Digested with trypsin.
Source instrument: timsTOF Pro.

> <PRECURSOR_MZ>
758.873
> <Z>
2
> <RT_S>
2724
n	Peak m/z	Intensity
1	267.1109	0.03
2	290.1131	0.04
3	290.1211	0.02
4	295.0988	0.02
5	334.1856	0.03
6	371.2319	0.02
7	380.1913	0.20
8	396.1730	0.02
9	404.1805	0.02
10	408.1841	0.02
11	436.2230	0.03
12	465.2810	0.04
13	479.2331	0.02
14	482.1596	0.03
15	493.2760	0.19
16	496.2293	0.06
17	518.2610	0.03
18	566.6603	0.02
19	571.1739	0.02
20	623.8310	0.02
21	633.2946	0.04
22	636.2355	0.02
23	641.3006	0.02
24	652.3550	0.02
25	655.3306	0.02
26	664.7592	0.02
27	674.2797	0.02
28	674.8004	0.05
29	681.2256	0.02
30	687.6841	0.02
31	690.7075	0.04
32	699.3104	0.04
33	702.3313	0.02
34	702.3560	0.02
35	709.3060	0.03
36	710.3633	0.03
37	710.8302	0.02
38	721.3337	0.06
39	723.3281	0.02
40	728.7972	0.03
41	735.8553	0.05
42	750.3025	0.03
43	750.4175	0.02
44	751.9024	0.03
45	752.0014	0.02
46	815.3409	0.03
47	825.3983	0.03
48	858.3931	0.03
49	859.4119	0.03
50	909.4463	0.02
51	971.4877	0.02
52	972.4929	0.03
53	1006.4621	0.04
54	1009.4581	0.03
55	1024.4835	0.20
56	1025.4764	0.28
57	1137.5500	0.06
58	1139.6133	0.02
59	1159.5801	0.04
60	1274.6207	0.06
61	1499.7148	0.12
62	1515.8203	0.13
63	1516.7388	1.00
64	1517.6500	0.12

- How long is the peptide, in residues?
  13 amino acid residues.

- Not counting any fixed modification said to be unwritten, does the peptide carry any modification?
  The answer is no.

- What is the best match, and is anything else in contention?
  IEHIPLDGYSMNK
Conf.: 99%

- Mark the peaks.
  b3 (380.19), a4 (465.28), y4 (479.23), b4 (493.28), y6 (699.31), y12++ (702.33), y9-H2O (1006.46), y9 (1024.48), y10 (1137.55), y11 (1274.62), precursor (1516.74)
Likely co-fragmented peptide: NMLHITDTGVGMTK, 2+, precursor 759.37. Ions: y4 (436.22), b4 (496.23), b6 (710.36), y11 (1159.58)